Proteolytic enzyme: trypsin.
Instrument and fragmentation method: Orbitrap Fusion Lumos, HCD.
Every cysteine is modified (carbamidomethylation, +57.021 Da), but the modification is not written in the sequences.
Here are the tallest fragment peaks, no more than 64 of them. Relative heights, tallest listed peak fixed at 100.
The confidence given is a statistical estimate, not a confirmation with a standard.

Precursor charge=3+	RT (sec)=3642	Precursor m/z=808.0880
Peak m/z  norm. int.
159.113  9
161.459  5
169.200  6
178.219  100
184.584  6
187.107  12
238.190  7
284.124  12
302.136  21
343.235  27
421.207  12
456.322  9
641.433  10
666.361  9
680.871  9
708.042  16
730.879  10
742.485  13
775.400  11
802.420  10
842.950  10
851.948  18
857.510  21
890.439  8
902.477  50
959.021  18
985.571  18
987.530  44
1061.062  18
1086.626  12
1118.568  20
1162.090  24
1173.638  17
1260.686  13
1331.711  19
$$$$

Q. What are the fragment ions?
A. 159.113: a2, 187.107: b2, 284.124: b3-H2O, 302.136: b3, 343.235: y3, 456.322: y4, 641.433: y6, 666.361: y13 2+, 730.879: y14 2+, 742.485: y7, 802.420: p-NH3 3+, 842.950: y15-H2O 2+, 851.948: y15 2+, 857.510: y8, 902.477: y16 2+, 959.021: y17 2+, 985.571: y9, 987.530: y18 2+, 1061.062: y19 2+, 1086.626: y10, 1118.568: y20 2+, 1162.090: y21 2+, 1173.638: y11, 1260.686: y12, 1331.711: y13

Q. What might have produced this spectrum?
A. VSDFGLTK[+114.0429]EASSTQDTGKLPVK
ID confidence: very high, 99%

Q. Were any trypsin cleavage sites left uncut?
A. 1, located after K18.

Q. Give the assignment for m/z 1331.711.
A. m/z 1331.711, ion y13, the last 13 residues (ASSTQDTGKLPVK), charge 1+.